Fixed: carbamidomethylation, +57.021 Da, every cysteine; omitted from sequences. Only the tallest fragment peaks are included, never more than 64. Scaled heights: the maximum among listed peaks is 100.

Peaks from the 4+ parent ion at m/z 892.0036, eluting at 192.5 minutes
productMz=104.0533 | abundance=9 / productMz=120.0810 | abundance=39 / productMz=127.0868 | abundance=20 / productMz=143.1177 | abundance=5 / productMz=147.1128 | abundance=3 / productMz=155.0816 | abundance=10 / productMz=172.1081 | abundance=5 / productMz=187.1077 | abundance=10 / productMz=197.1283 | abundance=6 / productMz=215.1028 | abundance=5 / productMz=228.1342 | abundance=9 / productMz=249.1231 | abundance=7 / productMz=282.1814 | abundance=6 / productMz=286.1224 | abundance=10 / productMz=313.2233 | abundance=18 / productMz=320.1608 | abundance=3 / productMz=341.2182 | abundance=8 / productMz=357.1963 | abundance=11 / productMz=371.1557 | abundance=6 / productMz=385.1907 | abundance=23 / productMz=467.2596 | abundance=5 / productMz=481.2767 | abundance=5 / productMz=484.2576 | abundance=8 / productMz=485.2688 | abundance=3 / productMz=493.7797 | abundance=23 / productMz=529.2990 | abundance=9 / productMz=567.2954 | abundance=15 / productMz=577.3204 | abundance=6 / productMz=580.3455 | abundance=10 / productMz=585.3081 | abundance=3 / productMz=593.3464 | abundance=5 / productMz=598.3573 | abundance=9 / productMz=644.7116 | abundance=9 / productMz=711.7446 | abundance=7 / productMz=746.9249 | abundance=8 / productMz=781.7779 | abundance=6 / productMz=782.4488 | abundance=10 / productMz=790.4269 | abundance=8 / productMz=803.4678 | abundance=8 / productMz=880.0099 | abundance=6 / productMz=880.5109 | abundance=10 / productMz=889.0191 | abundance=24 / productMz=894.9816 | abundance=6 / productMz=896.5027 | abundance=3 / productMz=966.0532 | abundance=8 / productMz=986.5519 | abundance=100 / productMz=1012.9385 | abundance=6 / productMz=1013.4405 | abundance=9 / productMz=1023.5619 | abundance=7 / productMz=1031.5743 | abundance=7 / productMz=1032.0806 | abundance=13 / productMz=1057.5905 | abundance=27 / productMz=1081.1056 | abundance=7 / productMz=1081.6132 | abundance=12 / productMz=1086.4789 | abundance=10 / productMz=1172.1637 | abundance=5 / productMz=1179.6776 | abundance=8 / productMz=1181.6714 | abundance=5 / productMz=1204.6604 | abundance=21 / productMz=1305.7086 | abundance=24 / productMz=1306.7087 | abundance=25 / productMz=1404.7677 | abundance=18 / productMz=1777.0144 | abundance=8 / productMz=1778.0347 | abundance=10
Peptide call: IGGIGTVPVGRVETGVLK(carb)PGMVVTFAPVNVTTEVK (good)
Mods: carbamylation on K18; Calculated monoisotopic mass: 3563.9749 Da; Error: +2.9 ppm; Bond coverage: 16 of 34; Neutral mass: 3563.985 Da
Peak annotations: 147.1128: y1 +K; 577.3204: y5; 790.4269: y7 +NV; 986.5519: y9 +PV; 493.7797: y9²⁺; 1057.5905: y10 +A; 529.2990: y10²⁺; 1204.6604: y11 +F; 1305.7086: y12 +T; 1404.7677: y13 +V; 894.9816: y17²⁺; 228.1342: b3 +IGG; 341.2182: b4 +I; 598.3573: b7 +GTV; 746.9249: b16²⁺; 803.4678: b17²⁺ +L; 1777.0144: b18 +K(carb); 889.0191: b18²⁺; 966.0532: b20²⁺ +PG; 1031.5743: b21²⁺ +M; 1081.1056: b22²⁺ +V; 485.2688: y9-NH3²⁺; 481.2767: b6-H2O; 580.3455: b7-H2O; 880.0099: b18-H2O²⁺; 880.5109: b18-NH3²⁺; 1172.1637: b24-H2O²⁺; 143.1177: a2; 313.2233: a4; 127.0868: internal PG-CO; 155.0816: internal PG; 197.1283: internal VP; 249.1231: internal TF; 286.1224: internal PGM; 320.1608: internal TFA; 385.1907: internal PGMV; 484.2576: internal PGMVV; 585.3081: internal PGMVVT; 104.0533: immonium M; 120.0810: immonium F; 1032.0806: b21²⁺ isotope; 1081.6132: b22²⁺ isotope; 1306.7087: y12 isotope

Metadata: Species of origin: Homo sapiens. Sample details: material: cells; strain: 143B.TK- and its rho0 derivative (mixed); method: SILAC labelling, Q Exactive; silac mix: rho0 cells versus parental 143B.TK- cells. Peptides were produced with trypsin as the protease. Peptide fragmentation: HCD.